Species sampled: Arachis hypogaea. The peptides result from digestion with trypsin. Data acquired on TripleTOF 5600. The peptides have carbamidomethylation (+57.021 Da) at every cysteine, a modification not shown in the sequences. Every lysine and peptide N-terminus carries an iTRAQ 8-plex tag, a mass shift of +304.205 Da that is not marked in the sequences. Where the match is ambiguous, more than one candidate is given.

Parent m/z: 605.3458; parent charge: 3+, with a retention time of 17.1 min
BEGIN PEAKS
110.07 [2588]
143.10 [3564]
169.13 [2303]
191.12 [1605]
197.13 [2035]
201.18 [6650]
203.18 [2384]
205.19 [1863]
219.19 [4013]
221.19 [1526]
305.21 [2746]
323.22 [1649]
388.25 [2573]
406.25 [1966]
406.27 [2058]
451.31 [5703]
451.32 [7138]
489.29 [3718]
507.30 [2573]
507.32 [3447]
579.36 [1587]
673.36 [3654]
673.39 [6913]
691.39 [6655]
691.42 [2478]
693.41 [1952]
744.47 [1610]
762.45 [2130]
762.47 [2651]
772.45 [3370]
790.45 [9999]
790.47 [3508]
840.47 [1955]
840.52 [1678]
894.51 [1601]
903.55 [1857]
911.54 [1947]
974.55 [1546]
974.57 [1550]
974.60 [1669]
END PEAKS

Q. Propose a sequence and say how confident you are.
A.
* TTPSVIAFNQK (prob. 99%)

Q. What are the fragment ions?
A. {"y1": 451.32, "y3": 693.41, "y5": 911.54, "b1": 406.27, "b2": 507.32, "b4": 691.39, "b5": 790.47, "b6": 903.55, "b7": 974.57, "y5-17": 894.51, "b2-18": 489.29, "b4-18": 673.39, "b5-18": 772.45, "a5": 762.47}

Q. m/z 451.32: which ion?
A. Assignment for m/z 451.32: y1, i.e. the last residue (K), charge 1+.

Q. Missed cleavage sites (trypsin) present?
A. None were missed.